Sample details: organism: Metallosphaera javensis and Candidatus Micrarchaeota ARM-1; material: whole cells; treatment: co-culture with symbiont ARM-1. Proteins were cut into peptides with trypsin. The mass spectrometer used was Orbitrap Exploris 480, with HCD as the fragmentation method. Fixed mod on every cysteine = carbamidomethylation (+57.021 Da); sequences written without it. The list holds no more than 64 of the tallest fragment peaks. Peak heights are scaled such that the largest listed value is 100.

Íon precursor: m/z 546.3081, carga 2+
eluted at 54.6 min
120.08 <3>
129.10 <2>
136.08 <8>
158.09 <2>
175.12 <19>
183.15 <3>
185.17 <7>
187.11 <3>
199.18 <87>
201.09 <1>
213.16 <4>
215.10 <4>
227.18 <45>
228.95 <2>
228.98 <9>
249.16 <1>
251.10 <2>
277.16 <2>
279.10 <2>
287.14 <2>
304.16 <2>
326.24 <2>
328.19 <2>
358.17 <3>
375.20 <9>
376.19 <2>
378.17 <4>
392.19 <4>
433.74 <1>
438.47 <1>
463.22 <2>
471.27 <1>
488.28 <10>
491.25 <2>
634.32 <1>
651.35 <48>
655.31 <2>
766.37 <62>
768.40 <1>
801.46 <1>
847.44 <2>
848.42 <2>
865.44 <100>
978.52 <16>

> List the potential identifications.
1. LLVDYLAER | secure, 99%

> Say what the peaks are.
m/z 175.12: y1
m/z 304.16: y2
m/z 375.20: y3
m/z 488.28: y4
m/z 651.35: y5
m/z 766.37: y6
m/z 865.44: y7
m/z 978.52: y8
m/z 227.18: b2
m/z 326.24: b3
m/z 158.09: y1-NH3
m/z 287.14: y2-NH3
m/z 358.17: y3-NH3
m/z 634.32: y5-NH3
m/z 848.42: y7-NH3
m/z 199.18: a2
m/z 185.17: internal LV-CO
m/z 187.11: internal VD-CO
m/z 201.09: internal AE
m/z 213.16: internal LV
m/z 215.10: internal VD
m/z 249.16: internal YL-CO
m/z 251.10: internal DY-CO
m/z 277.16: internal YL
m/z 279.10: internal DY
m/z 328.19: internal LVD
m/z 378.17: internal VDY
m/z 463.22: internal DYLA
m/z 491.25: internal LVDY
m/z 136.08: imm. Y